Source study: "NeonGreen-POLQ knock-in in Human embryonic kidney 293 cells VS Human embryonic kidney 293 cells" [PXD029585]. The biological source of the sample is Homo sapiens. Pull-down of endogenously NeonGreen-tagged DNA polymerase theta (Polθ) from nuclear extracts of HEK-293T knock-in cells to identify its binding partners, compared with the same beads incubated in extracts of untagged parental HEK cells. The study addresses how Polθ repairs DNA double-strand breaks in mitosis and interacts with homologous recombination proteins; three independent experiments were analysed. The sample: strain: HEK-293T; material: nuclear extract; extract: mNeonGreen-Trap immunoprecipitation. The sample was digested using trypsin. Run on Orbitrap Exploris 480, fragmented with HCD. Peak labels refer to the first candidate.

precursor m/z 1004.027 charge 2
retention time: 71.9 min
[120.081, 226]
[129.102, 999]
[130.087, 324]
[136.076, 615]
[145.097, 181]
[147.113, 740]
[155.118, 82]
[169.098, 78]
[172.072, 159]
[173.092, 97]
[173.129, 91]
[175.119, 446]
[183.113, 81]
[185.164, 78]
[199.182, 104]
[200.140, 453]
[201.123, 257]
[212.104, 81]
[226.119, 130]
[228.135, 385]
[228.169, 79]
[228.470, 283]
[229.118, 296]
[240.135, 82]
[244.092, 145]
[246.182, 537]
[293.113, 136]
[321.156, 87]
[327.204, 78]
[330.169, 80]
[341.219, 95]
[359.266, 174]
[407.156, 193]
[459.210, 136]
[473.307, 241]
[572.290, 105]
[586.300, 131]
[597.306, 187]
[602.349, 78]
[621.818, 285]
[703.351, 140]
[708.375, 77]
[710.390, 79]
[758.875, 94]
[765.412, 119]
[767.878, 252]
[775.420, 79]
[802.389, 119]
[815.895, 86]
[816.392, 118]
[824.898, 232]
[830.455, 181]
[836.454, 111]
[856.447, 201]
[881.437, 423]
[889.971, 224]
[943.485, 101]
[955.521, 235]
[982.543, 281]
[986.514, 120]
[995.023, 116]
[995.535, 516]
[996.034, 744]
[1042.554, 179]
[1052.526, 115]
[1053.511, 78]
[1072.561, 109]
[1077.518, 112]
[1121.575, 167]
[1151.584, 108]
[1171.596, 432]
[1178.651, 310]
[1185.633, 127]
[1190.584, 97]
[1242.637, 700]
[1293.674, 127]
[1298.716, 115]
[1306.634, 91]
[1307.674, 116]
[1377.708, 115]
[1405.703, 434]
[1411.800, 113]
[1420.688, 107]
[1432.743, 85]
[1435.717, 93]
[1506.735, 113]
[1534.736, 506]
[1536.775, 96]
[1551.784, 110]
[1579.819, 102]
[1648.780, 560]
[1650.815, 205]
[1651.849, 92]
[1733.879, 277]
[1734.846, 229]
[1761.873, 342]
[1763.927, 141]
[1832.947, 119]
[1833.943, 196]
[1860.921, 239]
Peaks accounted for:
147.113: y1
246.182: y2
359.266: y3
473.307: y4
602.349: y5
765.412: y6
836.454: y7
1052.526: y9
1151.584: y10
1307.674: y11
889.971: y15^2
229.118: b2
330.169: b3
459.210: b4
572.290: b5
856.447: b7
955.521: b8
1042.554: b9
1171.596: b10
586.300: b10^2
1242.637: b11
621.818: b11^2
1405.703: b12
703.351: b12^2
1534.736: b13
767.878: b13^2
1648.780: b14
824.898: b14^2
1761.873: b15
881.437: b15^2
1860.921: b16
129.102: y1-H2O
130.087: y1-NH3
228.169: y2-H2O
830.455: y14-H2O^2
758.875: b13-H2O^2
815.895: b14-H2O^2
816.392: b14-NH3^2
201.123: a2
1377.708: a12
1506.735: a13
1733.879: a15
1832.947: a16
995.023: precursor-H2O^2
200.140: internal-NL-CO
228.135: internal-NL
244.092: internal-EN
293.113: internal-YE
327.204: internal-NLV
407.156: internal-YEN
136.076: Y immonium
1833.943: a16 iso1
Peptide: VETEIQRVSEAYENLVK
Probability: 99%
Molecular formula: C87H143N23O31
Theoretical neutral mass: 2006.0320 Da
Intensity explained: 65%
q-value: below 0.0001
From protein: Angiomotin (AMOT, Q4VCS5)
Residues: 465-481
Neutral mass: 2006.039 Da
Residues whose order the peaks leave open: V1-E2